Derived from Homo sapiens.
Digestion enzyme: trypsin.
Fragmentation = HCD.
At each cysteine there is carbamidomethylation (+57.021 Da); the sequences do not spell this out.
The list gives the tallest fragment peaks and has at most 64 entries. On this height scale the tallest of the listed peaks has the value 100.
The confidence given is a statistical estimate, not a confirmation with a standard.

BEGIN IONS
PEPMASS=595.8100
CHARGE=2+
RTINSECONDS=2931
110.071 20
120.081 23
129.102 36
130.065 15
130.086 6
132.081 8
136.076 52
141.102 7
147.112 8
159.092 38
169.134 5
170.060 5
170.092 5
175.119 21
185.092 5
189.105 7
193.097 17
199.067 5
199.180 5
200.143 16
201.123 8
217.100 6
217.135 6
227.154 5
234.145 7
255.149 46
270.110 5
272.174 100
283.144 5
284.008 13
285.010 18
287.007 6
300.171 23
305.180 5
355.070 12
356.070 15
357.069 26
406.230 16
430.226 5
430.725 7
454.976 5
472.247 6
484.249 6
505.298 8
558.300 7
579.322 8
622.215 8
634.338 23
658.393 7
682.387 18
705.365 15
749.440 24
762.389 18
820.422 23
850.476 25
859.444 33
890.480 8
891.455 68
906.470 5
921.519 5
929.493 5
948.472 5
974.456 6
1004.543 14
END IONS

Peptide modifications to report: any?
No, none to report.

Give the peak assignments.
| m/z | ion |
|---|---|
| 129.10 | y1-H2O |
| 130.09 | y1-NH3 |
| 147.11 | y1 |
| 159.09 | Imm-W |
| 234.15 | y2 |
| 272.17 | a2 |
| 300.17 | b2 |
| 305.18 | y3 |
| 406.23 | y4 |
| 505.30 | y5 |
| 634.34 | y6 |
| 820.42 | y7 |
| 891.46 | y8 |
| 1004.54 | y9 |

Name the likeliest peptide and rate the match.
WLAWEVTASK, high, 90%